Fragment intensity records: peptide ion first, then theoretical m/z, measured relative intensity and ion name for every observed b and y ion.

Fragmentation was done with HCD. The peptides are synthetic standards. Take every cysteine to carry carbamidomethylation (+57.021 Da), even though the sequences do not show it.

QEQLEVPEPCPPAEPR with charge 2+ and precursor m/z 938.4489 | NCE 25
> 258.108;0.03 "b2"
> 272.172;0.08 "y2"
> 386.167;0.06 "b3"
> 499.251;0.05 "b4"
> 575.271;0.02 "y10²⁺"
> 628.294;0.15 "b5"
> 666.357;0.10 "y6"
> 727.362;0.33 "b6"
> 809.898;0.02 "y14²⁺"
> 923.440;0.14 "y8"
> 953.457;0.03 "b8"
> 1149.536;1.00 "y10"
> 1210.541;0.03 "b10"
> 1248.604;0.13 "y11"
> 1377.647;0.05 "y12"
> 1490.731;0.01 "y13"

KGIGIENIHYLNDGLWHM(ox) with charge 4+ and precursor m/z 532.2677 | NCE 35
> 166.053;0.14 "y1"
> 186.124;0.03 "b2"
> 245.099;0.10 "y3²⁺"
> 299.208;0.06 "b3"
> 299.682;0.02 "b6²⁺"
> 301.641;0.12 "y4²⁺"
> 303.112;0.62 "y2"
> 330.152;0.02 "y5²⁺"
> 356.229;0.19 "b4"
> 469.313;0.21 "b5"
> 481.775;0.49 "b9²⁺"
> 489.191;1.00 "y3"
> 489.925;0.03 "b13³⁺"
> 563.306;0.38 "b10²⁺"
> 598.356;0.04 "b6"
> 602.276;0.11 "y4"
> 619.848;0.20 "b11²⁺"
> 659.297;0.06 "y5"
> 676.870;0.28 "b12²⁺"
> 712.399;0.04 "b7"
> 734.383;0.14 "b13²⁺"
> 762.894;0.28 "b14²⁺"
> 774.324;0.02 "y6"
> 825.483;0.08 "b8"
> 962.542;0.06 "b9"

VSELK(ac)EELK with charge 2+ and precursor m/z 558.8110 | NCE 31
> 147.113;0.12 "y1"
> 187.108;0.29 "b2"
> 260.197;0.14 "y2"
> 316.150;0.09 "b3"
> 344.697;0.04 "y5²⁺"
> 389.239;0.10 "y3"
> 401.239;0.12 "y6²⁺"
> 465.761;0.01 "y7²⁺"
> 509.277;0.07 "y8²⁺"
> 518.282;0.30 "y4"
> 599.340;0.01 "b5"
> 688.388;0.56 "y5"
> 728.383;0.01 "b6"
> 801.472;0.59 "y6"
> 857.425;0.01 "b7"
> 930.514;0.65 "y7"
> 1017.546;1.00 "y8"

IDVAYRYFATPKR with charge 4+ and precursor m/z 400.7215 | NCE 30
> 175.119;0.15 "y1"
> 200.637;0.06 "y3²⁺"
> 229.118;0.05 "b2"
> 251.161;0.02 "y4²⁺"
> 303.214;0.02 "y2"
> 400.267;0.22 "y3"
> 424.900;0.03 "y10³⁺"
> 457.923;0.04 "y11³⁺"
> 496.265;0.02 "y12³⁺"
> 501.314;0.06 "y4"
> 519.796;0.03 "y8²⁺"
> 572.352;0.06 "y5"
> 601.327;0.22 "y9²⁺"
> 636.846;1.00 "y10²⁺"
> 686.380;0.01 "y11²⁺"
> 719.420;0.02 "y6"
> 882.483;0.02 "y7"
> 1099.557;0.01 "b9"

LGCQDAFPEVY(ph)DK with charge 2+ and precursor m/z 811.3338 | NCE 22
> 147.113;0.02 "y1"
> 262.140;0.06 "y2"
> 331.143;0.10 "b3"
> 459.202;0.08 "b4"
> 505.169;0.23 "y3"
> 574.229;0.13 "b5"
> 604.238;0.08 "y4"
> 645.266;0.13 "b6"
> 646.266;0.03 "y10²⁺"
> 726.281;0.20 "y11²⁺"
> 733.280;0.02 "y5"
> 754.792;0.06 "y12²⁺"
> 792.334;0.43 "b7"
> 830.333;1.00 "y6"
> 889.387;0.01 "b8"
> 977.402;0.27 "y7"
> 1018.430;0.04 "b9"
> 1048.439;0.16 "y8"
> 1117.498;0.12 "b10"
> 1163.466;0.14 "y9"
> 1291.524;0.03 "y10"
> 1360.528;0.02 "b11"
> 1475.555;0.01 "b12"

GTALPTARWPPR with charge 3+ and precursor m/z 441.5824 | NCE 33
> 159.076;0.13 "b2"
> 175.119;0.12 "y1"
> 230.114;0.03 "b3"
> 272.172;0.03 "y2"
> 369.224;0.07 "y3"
> 391.725;0.02 "y6²⁺"
> 490.775;1.00 "y8²⁺"
> 547.317;0.27 "y9²⁺"
> 555.304;0.06 "y4"
> 582.835;0.60 "y10²⁺"
> 612.335;0.02 "b7"

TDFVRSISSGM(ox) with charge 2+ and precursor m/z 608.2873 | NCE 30
> 166.053;1.00 "y1"
> 217.082;0.44 "b2"
> 223.075;0.82 "y2"
> 310.107;0.42 "y3"
> 364.150;0.29 "b3"
> 397.139;0.30 "y4"
> 500.250;0.09 "y9²⁺"
> 525.764;0.08 "b10²⁺"
> 619.320;0.15 "b5"
> 706.352;0.14 "b6"
> 753.356;0.27 "y7"
> 819.436;0.58 "b7"
> 852.424;0.32 "y8"
> 906.468;0.47 "b8"
> 993.500;0.33 "b9"
> 999.493;0.41 "y9"
> 1050.521;0.56 "b10"
> 1114.520;0.10 "y10"

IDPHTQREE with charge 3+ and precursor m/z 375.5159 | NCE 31
> 148.060;0.02 "y1"
> 229.118;0.11 "b2"
> 400.188;1.00 "y6²⁺"
> 433.204;0.05 "y3"
> 448.715;0.82 "y7²⁺"
> 506.228;0.07 "y8²⁺"
> 561.263;0.17 "y4"
> 662.310;0.93 "y5"
> 799.369;0.28 "y6"

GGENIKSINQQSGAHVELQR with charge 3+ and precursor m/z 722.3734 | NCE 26
> 115.050;0.05 "b2"
> 175.119;0.05 "y1"
> 244.093;0.25 "b3"
> 391.219;0.04 "y6²⁺"
> 416.262;0.03 "y3"
> 455.249;0.04 "y8²⁺"
> 498.765;0.05 "y9²⁺"
> 545.304;0.09 "y4"
> 562.794;0.05 "y10²⁺"
> 585.299;0.03 "b11²⁺"
> 599.315;0.30 "b6"
> 626.823;0.08 "y11²⁺"
> 644.373;0.07 "y5"
> 683.845;0.34 "y12²⁺"
> 686.347;0.09 "b7"
> 740.387;0.22 "y13²⁺"
> 781.432;0.11 "y6"
> 783.903;1.00 "y14²⁺"
> 909.490;0.09 "y8"
> 961.514;0.09 "y17²⁺"
> 996.522;0.11 "y9"
> 1124.581;0.05 "y10"

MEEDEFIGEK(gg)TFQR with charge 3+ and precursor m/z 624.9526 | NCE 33
> 175.119;0.10 "y1"
> 261.090;0.18 "b2"
> 303.178;0.07 "y2"
> 390.133;0.03 "b3"
> 450.246;0.11 "y3"
> 490.251;0.07 "y7²⁺"
> 505.160;0.04 "b4"
> 546.793;0.06 "y8²⁺"
> 551.294;0.30 "y4"
> 634.202;0.03 "b5"
> 781.271;0.03 "b6"
> 793.432;0.22 "y5"
> 922.474;0.17 "y6"
> 979.496;1.00 "y7"
> 1092.580;0.24 "y8"
> 1239.648;0.11 "y9"

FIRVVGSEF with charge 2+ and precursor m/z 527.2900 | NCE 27
> 166.086;0.70 "y1"
> 261.160;0.03 "b2"
> 295.129;0.04 "y2"
> 380.229;0.02 "b7²⁺"
> 382.161;0.02 "y3"
> 417.261;0.06 "b3"
> 439.182;0.03 "y4"
> 444.751;0.04 "b8²⁺"
> 516.329;0.06 "b4"
> 538.251;0.02 "y5"
> 615.398;0.28 "b5"
> 672.419;0.16 "b6"
> 759.451;0.39 "b7"
> 793.420;0.16 "y7"
> 888.494;1.00 "b8"
> 906.504;0.03 "y8"